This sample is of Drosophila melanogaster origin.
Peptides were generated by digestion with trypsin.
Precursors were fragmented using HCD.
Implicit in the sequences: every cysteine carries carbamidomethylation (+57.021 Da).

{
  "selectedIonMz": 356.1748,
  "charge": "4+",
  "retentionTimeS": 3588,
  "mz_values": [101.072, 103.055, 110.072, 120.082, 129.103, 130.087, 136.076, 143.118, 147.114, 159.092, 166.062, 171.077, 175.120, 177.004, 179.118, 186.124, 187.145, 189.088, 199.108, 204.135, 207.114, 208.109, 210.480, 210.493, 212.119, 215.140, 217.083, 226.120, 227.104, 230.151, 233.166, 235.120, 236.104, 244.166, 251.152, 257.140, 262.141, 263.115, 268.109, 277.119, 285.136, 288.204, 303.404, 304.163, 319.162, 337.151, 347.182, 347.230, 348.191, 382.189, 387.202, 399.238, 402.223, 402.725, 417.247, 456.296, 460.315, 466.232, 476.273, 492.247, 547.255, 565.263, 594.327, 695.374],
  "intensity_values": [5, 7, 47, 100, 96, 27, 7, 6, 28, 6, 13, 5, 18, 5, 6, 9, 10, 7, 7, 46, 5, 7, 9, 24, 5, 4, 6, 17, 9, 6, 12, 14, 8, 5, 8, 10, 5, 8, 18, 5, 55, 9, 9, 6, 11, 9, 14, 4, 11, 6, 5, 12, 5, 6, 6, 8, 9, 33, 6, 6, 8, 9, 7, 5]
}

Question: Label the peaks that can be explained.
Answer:
147.114: y1 +K
204.135: y2 +G
319.162: y3 +D
466.232: y4 +F
594.327: y5 +K
695.374: y6 +T
348.191: y6 2+
285.136: b2 +FH
382.189: b3 +P
129.103: y1-H2O
130.087: y1-NH3
186.124: y2-H2O
257.140: a2
189.088: internal TD-CO
199.108: internal PE-CO
217.083: internal TD
227.104: internal PE
230.151: internal TK
235.120: internal HP
492.247: internal DTKF
110.072: H immonium
120.082: F immonium

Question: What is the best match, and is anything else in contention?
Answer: FHPETDTKFDGK
Reliability: 99%
Other contenders: none close

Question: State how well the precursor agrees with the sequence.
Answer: m/z (calc) = 356.1728; error = +5.5 ppm.

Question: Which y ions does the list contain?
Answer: y1, y2, y3, y4, y5 and y6.

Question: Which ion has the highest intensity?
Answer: mz=120.082; ion=F immonium; description=the immonium ion of phenylalanine

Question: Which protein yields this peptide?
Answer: Large ribosomal subunit protein mL50 (mRpL50, Q9V3E3), residues 149 to 160.